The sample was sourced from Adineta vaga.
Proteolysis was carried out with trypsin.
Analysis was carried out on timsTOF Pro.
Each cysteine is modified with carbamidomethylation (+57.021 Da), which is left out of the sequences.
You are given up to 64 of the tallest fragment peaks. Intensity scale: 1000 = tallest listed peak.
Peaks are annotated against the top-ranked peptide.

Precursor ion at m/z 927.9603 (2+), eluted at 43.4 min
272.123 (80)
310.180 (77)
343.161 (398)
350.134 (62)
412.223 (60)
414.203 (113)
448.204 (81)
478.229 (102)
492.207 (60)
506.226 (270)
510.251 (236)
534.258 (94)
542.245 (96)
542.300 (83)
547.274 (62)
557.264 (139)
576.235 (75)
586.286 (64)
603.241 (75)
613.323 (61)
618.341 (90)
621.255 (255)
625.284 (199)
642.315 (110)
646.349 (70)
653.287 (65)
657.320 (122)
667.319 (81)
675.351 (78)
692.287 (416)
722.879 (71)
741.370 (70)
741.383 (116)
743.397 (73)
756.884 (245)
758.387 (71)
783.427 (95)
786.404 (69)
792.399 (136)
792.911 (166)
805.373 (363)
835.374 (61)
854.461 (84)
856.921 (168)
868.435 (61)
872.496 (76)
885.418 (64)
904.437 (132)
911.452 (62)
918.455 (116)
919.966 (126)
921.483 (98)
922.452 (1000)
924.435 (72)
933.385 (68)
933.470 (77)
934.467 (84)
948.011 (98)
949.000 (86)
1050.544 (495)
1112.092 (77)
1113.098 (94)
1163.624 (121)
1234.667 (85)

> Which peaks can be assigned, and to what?
310.180 y2+ +YK, 510.251 y4+ +EA, 625.284 y5+ +D, 922.452 y8+ +PTV, 1050.544 y9+ +K, 1163.624 y10+ +I, 1234.667 y11+ +A, 675.351 y12++ +D, 756.884 y13++ +Y, 792.399 y14++ +A, 856.921 y15++ +E, 272.123 b3+ +AAE, 343.161 b4+ +A, 506.226 b5+ +Y, 621.255 b6+ +D, 692.287 b7+ +A, 805.373 b8+ +I, 933.470 b9+ +K, 904.437 y8-H2O+, 603.241 b6-H2O+, 478.229 a5+, 350.134 internal AYD, 542.245 internal PTVDE, 934.467 b9+ iso1

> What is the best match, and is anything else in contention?
AAEAYDAIKPTVDEAYK
Est. probability: 99%

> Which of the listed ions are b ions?
b3, b4, b5, b6, b7, b8 and b9.